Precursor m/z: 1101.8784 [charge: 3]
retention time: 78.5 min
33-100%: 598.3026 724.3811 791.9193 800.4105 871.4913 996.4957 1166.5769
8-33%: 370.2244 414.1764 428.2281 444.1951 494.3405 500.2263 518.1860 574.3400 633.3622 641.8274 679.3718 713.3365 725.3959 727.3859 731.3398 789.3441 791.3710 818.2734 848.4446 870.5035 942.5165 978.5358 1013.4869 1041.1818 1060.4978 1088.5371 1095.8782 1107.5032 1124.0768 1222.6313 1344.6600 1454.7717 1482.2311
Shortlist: {"IASAC[+57.0215]LDELSC[+57.0215]EFLLAGAGGAGAGAAPGPHLPPR": "60%"}
Observed mass: 3302.613 Da
Matched peaks:
598.3026	b6-H2O
713.3365	b7-H2O
727.3859	y17^2
731.3398	b7
870.5035	y8
1060.4978	b10
1095.8782	parent-H2O^3
1222.6313	y26^2
1344.6600	y28^2

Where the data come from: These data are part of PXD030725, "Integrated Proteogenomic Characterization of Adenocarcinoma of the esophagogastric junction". organism=Homo sapiens. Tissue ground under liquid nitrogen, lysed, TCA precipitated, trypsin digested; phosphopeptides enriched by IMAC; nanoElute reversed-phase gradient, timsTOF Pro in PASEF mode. The peptides come from proteins digested with trypsin.